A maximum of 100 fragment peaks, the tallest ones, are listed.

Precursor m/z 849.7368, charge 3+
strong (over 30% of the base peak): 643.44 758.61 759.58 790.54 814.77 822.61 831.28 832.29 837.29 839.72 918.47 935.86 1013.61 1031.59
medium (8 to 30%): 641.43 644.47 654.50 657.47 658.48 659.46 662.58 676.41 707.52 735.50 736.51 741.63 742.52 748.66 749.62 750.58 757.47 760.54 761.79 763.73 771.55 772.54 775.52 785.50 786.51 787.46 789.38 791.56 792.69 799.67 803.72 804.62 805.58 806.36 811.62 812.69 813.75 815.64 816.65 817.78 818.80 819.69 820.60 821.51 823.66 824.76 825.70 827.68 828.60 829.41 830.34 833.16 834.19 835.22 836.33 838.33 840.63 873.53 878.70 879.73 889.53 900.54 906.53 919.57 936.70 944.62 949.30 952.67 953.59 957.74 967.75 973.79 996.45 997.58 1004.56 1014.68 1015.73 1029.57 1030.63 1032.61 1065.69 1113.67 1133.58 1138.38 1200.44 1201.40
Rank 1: TTDVTGTIELPEGVEMVMPGDNIK picked at isotope +1
Probability correct: 30%
Lower-ranked matches: something unlisted [70%]
Peak assignments:
y6 643.44
y6 M+1 644.47
b7 676.41
b14²⁺ 707.52
y14²⁺ 758.61
b8 789.38
y15²⁺ 814.77
b16²⁺ 837.29
y8 873.53
b9 918.47
b9 M+1 919.57
y17²⁺ 935.86
b18²⁺ 952.67
y9 1004.56
b10-H2O 1013.61
b10-H2O M+1 1014.68
b10 1031.59
b10 M+1 1032.61
y20²⁺ 1065.69
y10 1133.58

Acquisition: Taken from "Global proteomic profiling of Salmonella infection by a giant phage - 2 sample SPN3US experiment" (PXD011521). The study profiles the proteome of Salmonella enterica serovar Typhimurium cells infected with the giant phage SPN3US. It compares them with an uninfected culture at 20 minutes post infection. Each sample's gel lane was cut into six slices that were analysed separately. Cells pelleted and boiled in SDS buffer; SDS-PAGE with six gel slices per lane; TCEP reduction, iodoacetamide alkylation, trypsin digestion; label-free HPLC-ESI-MS/MS on an LTQ Orbitrap Velos Pro. Digestion protease: trypsin. Instrument for these spectra: LTQ Orbitrap Velos. Fragment tolerance: 0.5 m/z.